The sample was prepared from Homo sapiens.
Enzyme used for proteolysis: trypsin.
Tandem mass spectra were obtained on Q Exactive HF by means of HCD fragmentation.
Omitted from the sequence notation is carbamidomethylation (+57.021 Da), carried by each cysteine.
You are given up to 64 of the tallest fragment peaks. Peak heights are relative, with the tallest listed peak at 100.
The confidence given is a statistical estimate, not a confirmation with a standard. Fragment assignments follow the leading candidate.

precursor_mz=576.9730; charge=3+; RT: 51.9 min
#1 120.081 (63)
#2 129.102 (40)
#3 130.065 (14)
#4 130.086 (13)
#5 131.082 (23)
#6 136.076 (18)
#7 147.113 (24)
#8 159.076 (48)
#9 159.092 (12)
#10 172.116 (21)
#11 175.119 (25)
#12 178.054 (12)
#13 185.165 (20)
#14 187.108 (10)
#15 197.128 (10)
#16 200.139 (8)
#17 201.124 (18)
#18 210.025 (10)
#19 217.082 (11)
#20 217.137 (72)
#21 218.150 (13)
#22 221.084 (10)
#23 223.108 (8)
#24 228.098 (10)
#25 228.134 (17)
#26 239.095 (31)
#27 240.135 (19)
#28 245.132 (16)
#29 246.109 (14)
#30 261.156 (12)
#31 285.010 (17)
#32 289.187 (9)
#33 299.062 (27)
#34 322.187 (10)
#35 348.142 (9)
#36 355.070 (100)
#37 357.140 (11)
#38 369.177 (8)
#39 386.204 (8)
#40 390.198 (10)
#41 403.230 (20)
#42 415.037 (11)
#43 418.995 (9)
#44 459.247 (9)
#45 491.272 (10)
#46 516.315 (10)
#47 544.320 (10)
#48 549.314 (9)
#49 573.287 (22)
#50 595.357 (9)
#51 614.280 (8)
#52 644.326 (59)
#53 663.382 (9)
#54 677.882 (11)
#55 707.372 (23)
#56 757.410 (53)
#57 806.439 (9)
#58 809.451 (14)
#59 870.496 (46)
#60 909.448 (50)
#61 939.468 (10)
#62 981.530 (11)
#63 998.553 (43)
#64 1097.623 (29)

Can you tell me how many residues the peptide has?
16 residues long.

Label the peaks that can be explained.
175.119 is y1+, 322.187 is y2+, 459.247 is y3+, 573.287 is y4+, 644.326 is y5+, 757.410 is y6+, 870.496 is y7+, 998.553 is y8+, 1097.623 is y9+, 549.314 is y9++, 677.882 is y12++, 159.076 is b2+, 246.109 is b3+, 981.530 is y8-NH3+, 491.272 is y8-NH3++, 228.098 is b3-H2O+, 357.140 is b4-H2O+, 614.280 is b7-H2O+, 131.082 is a2+, 120.081 is Imm-F

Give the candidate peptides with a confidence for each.
#1 TGSEGTVVQLLANHFR	confident, 99%

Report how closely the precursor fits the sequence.
Against the calculated m/z of 576.9724, the error is +1.0 ppm.

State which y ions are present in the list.
y1, y2, y3, y4, y5, y6, y7, y8, y9 and y12.

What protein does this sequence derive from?
Piwi-like protein 3 (PIWIL3, Q7Z3Z3), residues 118 to 133.